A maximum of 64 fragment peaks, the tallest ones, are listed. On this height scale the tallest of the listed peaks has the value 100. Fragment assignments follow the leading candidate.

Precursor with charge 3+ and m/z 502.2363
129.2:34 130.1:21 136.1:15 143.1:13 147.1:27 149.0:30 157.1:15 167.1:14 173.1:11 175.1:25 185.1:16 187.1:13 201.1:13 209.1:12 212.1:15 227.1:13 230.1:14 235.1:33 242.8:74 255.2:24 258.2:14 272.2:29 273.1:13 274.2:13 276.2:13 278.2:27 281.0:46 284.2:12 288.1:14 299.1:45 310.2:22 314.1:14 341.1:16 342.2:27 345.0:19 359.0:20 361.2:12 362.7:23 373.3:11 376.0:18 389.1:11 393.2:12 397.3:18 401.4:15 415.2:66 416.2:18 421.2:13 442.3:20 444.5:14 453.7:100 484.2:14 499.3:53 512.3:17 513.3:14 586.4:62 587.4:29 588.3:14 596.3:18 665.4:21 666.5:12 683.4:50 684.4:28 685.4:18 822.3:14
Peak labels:
157.1 y1-H2O
175.1 y1
235.1 b2
255.2 y2-NH3
272.2 y2
342.2 y7^2
362.7 b7-H3PO4^2
415.2 b4-H3PO4
416.2 b4-H3PO4 M+1
442.3 y4
499.3 y5
512.3 b5-H3PO4
586.4 y6
683.4 y7
822.3 b7
First choice: HPPT(ph)PPDPSGGLPR (confidence 99%)
Modified residues: phosphorylation on T4
Molecular formula: C63H98N19O22P
Calculated mass: 1503.6871 Da
Mass error: -0.0 ppm
Explained intensity: 32%
Protein: Gamma-aminobutyric acid type B receptor subunit 1 (Gabbr1, Q9WV18)

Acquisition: Source species: Mus musculus. The measurements were made on Orbitrap Fusion Lumos. Fragment m/z values are accurate only to about 0.5.